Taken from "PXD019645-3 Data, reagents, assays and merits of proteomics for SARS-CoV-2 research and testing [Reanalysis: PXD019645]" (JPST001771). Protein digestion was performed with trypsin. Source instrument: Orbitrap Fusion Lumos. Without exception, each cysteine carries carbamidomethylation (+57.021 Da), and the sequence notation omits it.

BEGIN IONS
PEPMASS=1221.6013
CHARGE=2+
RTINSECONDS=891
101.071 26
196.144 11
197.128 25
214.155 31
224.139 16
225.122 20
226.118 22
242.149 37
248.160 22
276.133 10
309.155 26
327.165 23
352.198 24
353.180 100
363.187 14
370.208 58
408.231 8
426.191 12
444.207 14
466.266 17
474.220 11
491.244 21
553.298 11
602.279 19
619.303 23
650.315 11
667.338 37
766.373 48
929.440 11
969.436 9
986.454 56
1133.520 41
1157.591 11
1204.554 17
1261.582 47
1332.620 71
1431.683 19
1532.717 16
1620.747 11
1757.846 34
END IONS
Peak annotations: 248.160 [y2 +TK]; 363.187 [y3 +D]; 491.244 [y4 +Q]; 619.303 [y5 +Q]; 766.373 [y6 +F]; 929.440 [y7 +Y]; 986.454 [y8 +G]; 1133.520 [y9 +F]; 1204.554 [y10 +A]; 1261.582 [y11 +G]; 1332.620 [y12 +A]; 1431.683 [y13 +V]; 1757.846 [y16 +PQT]; 242.149 [b2 +QL]; 370.208 [b3 +Q]; 474.220 [y4-NH3]; 602.279 [y5-NH3]; 969.436 [y8-NH3]; 224.139 [b2-H2O]; 225.122 [b2-NH3]; 352.198 [b3-H2O]; 353.180 [b3-NH3]; 466.266 [b4-NH3]; 553.298 [b5-NH3]; 667.338 [b6-H2O]; 101.071 [a1]; 214.155 [a2]; 226.118 [internal-PQ]; 276.133 [internal-FQ]; 309.155 [internal-PQT-H2O]; 327.165 [internal-PQT]; 444.207 [internal-QLSD]
What it could be:
* QLQLSDPQTVAGAFGYFQQDTK - confident, 99%
Modifications: none; Formula: C109H164N28O36; Intensity explained: 90%; Backbone bonds with an ion: 15 of 21; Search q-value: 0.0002; Neutral mass: 2441.188 Da